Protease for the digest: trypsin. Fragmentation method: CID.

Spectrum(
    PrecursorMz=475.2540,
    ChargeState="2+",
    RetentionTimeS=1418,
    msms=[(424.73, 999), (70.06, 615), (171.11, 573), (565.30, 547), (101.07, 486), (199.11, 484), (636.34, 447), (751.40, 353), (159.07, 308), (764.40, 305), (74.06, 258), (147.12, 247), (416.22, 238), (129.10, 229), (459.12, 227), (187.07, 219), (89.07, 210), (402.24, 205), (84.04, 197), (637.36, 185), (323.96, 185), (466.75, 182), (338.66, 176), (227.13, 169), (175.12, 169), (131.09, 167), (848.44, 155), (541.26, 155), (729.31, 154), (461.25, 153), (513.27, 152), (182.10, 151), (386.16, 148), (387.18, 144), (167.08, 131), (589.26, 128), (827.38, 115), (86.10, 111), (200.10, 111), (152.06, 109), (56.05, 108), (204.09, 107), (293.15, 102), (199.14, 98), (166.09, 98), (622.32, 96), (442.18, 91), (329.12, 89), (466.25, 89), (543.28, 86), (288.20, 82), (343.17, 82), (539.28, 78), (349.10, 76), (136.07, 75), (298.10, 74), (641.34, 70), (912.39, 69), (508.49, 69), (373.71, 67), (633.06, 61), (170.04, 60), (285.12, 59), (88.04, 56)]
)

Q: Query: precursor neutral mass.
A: Neutral mass: 948.493 Da; formula: (m/z − 1.00728) × 2.

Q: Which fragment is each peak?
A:
ion	m/z
y5+	637.36
y6+ +N	751.40
y7+ +P	848.44
y7++	424.73
b2+ +TP	199.11
b5+ +NEV	541.26
y1-H2O+	129.10
y2-NH3+	293.15
y7-NH3++	416.22
b6-H2O+	622.32
a2+	171.11
precursor-H2O++	466.25
precursor-NH3++	466.75
int(PNEVV)	539.28
Imm-P	70.06
Imm-Y	136.07

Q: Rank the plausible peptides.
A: TPNEVVYK - high, 98%

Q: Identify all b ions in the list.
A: b2 and b5.

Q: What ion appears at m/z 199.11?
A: What appears at m/z 199.11 is b2+, namely the first 2 residues (TP), charge 1+.

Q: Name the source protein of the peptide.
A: Poly(3-hydroxyalkanoate) polymerase subunit PhaC (phaC, I3R9Z4), residues 43 to 50.

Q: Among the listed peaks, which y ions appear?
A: y5, y6 and y7.